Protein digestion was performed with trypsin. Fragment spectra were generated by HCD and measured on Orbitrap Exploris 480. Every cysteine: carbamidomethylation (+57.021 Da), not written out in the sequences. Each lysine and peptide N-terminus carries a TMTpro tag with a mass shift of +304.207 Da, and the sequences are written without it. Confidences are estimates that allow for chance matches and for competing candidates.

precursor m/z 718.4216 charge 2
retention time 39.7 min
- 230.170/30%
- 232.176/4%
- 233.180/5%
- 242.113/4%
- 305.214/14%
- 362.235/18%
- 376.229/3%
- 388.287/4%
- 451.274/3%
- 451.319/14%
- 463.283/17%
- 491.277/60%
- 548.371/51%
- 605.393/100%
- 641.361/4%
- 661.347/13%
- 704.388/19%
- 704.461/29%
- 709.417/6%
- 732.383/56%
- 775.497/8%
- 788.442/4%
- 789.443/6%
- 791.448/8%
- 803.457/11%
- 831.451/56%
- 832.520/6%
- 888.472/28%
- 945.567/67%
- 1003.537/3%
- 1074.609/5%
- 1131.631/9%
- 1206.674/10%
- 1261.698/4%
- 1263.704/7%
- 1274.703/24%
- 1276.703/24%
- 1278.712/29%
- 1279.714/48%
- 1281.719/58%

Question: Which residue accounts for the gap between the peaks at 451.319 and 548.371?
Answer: Gap 97.052: proline (P), residue mass 97.053.

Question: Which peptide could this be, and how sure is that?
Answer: GEP(ox)GAVGPK
Probability correct: 90%

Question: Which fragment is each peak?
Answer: 605.393 -> y3; 945.567 -> y7; 491.277 -> b2; 831.451 -> b6; 732.383 -> b5; 548.371 -> y2; 704.461 -> y4; 888.472 -> b7; 704.388 -> a5; 362.235 -> b1; 463.283 -> a2; 305.214 -> whole tag; 451.319 -> y1; 661.347 -> b4; 803.457 -> a6; 775.497 -> y5; 709.417 -> prec-18^2; 832.520 -> y6; 1074.609 -> y8; 242.113 -> internal P(ox)GA

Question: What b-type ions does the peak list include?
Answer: b1, b2, b4, b5, b6 and b7.